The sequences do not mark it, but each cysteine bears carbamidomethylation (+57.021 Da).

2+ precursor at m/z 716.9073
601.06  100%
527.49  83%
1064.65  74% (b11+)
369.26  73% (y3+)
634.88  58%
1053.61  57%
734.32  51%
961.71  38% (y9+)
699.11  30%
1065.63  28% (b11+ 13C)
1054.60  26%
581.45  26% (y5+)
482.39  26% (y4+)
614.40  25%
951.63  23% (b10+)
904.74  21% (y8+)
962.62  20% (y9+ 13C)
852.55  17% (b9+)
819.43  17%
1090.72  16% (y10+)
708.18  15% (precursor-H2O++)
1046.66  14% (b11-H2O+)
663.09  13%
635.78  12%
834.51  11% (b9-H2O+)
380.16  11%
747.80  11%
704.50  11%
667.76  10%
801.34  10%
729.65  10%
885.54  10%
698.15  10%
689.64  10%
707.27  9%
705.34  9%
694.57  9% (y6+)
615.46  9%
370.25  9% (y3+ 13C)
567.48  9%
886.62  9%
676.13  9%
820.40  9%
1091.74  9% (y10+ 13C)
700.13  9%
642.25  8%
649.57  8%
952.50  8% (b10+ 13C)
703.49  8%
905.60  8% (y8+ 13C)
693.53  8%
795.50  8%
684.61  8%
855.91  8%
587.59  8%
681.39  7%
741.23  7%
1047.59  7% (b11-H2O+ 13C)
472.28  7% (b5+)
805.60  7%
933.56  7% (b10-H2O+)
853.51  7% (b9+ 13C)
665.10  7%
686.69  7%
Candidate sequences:
- GDGLEGPLIVLPPR, firm
PTMs: none | Mass error: -5.9 ppm | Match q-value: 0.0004 | From protein: Laccase (CHLRE_01g031500v5, A0A2K3E6T3) | Precursor neutral mass: 1431.800 Da

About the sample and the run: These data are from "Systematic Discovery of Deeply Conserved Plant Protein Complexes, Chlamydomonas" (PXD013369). The sample material stems from Chlamydomonas reinhardtii. The sample: run type: fraction series; strain: UTEX 2337 (cell wall-less); material: whole cells; extract: nuclear extract (CelLytic PN kit); method: size exclusion fractionation (BioSep-SEC-s4000), Orbitrap Fusion; fraction: 34. Proteins were cut into peptides with trypsin. The fragment scans are low resolution (about ±0.5 m/z).